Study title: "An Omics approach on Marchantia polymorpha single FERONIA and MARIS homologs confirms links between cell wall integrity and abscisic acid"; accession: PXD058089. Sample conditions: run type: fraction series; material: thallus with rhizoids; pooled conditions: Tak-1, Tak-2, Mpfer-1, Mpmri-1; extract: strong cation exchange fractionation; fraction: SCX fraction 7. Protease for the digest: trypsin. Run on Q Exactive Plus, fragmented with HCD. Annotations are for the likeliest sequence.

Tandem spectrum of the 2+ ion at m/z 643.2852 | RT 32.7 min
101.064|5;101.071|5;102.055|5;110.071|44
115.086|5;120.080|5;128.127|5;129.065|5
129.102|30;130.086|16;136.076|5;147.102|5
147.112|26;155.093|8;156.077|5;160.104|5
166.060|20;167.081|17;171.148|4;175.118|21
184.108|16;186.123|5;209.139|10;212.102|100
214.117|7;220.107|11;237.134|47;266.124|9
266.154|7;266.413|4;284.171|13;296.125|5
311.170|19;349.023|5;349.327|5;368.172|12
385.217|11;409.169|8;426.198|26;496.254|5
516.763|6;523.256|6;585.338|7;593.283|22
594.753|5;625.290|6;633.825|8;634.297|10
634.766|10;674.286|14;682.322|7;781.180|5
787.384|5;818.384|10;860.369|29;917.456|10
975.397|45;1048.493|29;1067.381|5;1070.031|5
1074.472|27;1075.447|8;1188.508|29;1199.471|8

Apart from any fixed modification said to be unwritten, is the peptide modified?
Affirmative: carbamidomethylation on C6.

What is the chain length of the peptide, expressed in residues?
Number of residues: 10.

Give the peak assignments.
immonium E = 102.055, immonium H = 110.071, y1-H2O = 129.102, y1-NH3 = 130.086, y1 = 147.112, a2 = 184.108, int NV-CO = 186.123, b2 = 212.102, int NV = 214.117, y2 = 284.171, b3 = 311.170, y3 = 385.217, b4-NH3 = 409.169, b4 = 426.198, y4-H2O = 496.254, y9 2+ = 594.753, precursor-NH3 2+ = 634.766, y5 = 674.286, y6 = 860.369, y7 = 975.397, y8 = 1074.472, y9 = 1188.508

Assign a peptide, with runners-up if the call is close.
PNVDWC[+57.0215]ETHK 99%